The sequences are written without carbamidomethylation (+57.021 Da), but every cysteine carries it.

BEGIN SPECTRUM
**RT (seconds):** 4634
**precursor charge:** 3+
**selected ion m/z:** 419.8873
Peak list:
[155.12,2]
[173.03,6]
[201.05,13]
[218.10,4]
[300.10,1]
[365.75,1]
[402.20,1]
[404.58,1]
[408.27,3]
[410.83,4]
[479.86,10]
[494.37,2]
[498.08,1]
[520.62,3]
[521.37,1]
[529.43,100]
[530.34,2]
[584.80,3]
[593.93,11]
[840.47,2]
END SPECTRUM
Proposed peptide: AEVDLHVFEAK - 99%
Mods: none
Molecular formula: C57H88N14O18
Precursor error: -0.0 ppm
Matched intensity: 86%
Bond coverage: 4 of 10
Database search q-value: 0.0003
Species: Bacillus subtilis
Observed mass: 1256.640 Da
Fragment assignments:
y9 2+ 529.43
b2 201.05
y10 2+ 593.93
y8 2+ 479.86
a2 173.03
y2 218.10
y10-H2O 2+ 584.80
b3 300.10

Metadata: Organism(s): Bacillus subtilis subsp. subtilis str. 168. The sample: strain: 168 trp+; material: cells; extract: trypsin digest; method: LTQ Orbitrap Elite, CID. Protease: trypsin. How were the ions fragmented? By CID. Fragments were measured at unit resolution, so match them within 0.5 m/z.